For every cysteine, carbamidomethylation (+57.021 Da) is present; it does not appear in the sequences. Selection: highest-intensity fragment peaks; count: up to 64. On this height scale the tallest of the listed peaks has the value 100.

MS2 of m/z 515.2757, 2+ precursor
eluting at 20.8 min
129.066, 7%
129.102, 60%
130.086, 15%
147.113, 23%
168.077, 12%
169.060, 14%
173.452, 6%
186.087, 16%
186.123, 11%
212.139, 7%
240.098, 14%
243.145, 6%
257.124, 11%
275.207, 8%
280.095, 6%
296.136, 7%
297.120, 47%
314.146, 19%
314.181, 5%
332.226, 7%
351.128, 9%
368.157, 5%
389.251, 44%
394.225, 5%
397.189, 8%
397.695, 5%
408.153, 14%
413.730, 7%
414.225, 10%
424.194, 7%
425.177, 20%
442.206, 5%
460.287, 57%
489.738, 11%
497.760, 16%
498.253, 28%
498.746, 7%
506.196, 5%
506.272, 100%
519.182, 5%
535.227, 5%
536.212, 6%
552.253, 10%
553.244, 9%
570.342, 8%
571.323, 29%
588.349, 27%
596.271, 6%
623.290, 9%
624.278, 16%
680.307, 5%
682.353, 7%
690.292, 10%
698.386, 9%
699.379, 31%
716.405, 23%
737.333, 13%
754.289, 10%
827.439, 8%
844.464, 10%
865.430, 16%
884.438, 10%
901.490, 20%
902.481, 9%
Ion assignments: {"y1 +K": 147.11, "y2 +K": 275.21, "y3 +G": 332.23, "y4 +G": 389.25, "y5 +A": 460.29, "y6 +Q": 588.35, "y7 +Q": 716.41, "y8 +Q": 844.46, "y9 +G": 901.49, "b2 +QG": 186.09, "b3 +Q": 314.15, "b4 +Q": 442.21, "y1-18": 129.10, "y1-17": 130.09, "y6-17": 571.32, "y7-17": 699.38, "y8-17": 827.44, "y8-17^2+": 414.23, "b2-18": 168.08, "b2-17": 169.06, "b3-18": 296.14, "b3-17": 297.12, "b4-18": 424.19, "b4-17": 425.18, "b5-18": 552.25, "b6-18": 623.29, "b6-17": 624.28, "b7-18": 680.31, "b8-18": 737.33, "b9-18": 865.43, "parent-18^2+": 506.27, "internal AG": 129.07, "internal GK": 186.12, "internal GGK": 243.15, "internal QQ": 257.12, "internal AGGK": 314.18}
ID: QGQQQAGGKK
Certainty: 99%
Molecular formula: C41H72N16O15 | Explained intensity: 75% | Bond coverage: 9 of 9 | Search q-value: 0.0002 | Protein: Heterogeneous nuclear ribonucleoprotein U (HNRNPU, Q00839) | Residues: 205-214 | Protein's organism: Homo sapiens | Residues the ladder does not order: none

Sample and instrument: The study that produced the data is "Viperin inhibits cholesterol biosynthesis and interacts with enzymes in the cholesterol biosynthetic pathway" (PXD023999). The sample under study is from Homo sapiens. The sample was digested using trypsin. Note that the data were acquired on Orbitrap Fusion with HCD fragmentation.